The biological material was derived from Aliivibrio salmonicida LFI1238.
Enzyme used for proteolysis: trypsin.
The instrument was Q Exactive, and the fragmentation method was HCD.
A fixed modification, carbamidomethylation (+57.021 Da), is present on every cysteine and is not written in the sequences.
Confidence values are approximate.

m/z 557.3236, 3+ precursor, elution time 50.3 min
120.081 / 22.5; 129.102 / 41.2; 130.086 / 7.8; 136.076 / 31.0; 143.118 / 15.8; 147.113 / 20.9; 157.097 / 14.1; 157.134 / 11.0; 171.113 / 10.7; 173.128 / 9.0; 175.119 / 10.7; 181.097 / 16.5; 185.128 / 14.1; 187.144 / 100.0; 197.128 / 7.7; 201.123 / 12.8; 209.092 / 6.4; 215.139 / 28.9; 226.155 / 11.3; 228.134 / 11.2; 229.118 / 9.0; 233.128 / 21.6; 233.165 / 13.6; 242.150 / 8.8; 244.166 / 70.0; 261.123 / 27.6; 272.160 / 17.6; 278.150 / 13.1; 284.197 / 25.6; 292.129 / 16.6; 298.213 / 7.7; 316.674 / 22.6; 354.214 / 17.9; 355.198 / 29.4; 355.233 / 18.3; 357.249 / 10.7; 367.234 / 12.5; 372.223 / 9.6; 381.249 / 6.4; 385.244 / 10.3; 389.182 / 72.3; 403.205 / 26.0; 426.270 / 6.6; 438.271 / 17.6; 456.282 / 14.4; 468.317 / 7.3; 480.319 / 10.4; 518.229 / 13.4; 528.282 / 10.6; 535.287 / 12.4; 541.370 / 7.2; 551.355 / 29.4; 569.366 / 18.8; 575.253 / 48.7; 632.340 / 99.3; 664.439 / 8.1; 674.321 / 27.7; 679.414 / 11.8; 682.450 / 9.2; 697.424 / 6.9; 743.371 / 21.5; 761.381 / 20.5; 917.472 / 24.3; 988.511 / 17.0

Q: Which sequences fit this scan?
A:
* TLGILAIAGVEPYQPK [99%]

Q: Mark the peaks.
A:
- 147.113: y1
- 244.166: y2
- 372.223: y3
- 535.287: y4
- 632.340: y5
- 316.674: y5++
- 761.381: y6
- 917.472: y8
- 988.511: y9
- 215.139: b2
- 272.160: b3
- 385.244: b4
- 569.366: b6
- 682.450: b7
- 129.102: y1-H2O
- 130.086: y1-NH3
- 226.155: y2-H2O
- 354.214: y3-H2O
- 355.198: y3-NH3
- 743.371: y6-H2O
- 197.128: b2-H2O
- 367.234: b4-H2O
- 480.319: b5-H2O
- 551.355: b6-H2O
- 664.439: b7-H2O
- 187.144: a2
- 357.249: a4
- 541.370: a6
- 143.118: int. LG-CO
- 157.097: int. GV
- 157.134: int. LA-CO
- 171.113: int. LG
- 185.128: int. LA
- 201.123: int. VE-CO
- 228.134: int. AGV
- 229.118: int. VE
- 233.128: int. PY-CO
- 242.150: int. IAG
- 261.123: int. PY
- 284.197: int. LGI
- 292.129: int. YQ
- 298.213: int. ILA
- 355.233: int. GILA
- 389.182: int. PYQ
- 136.076: imm. Y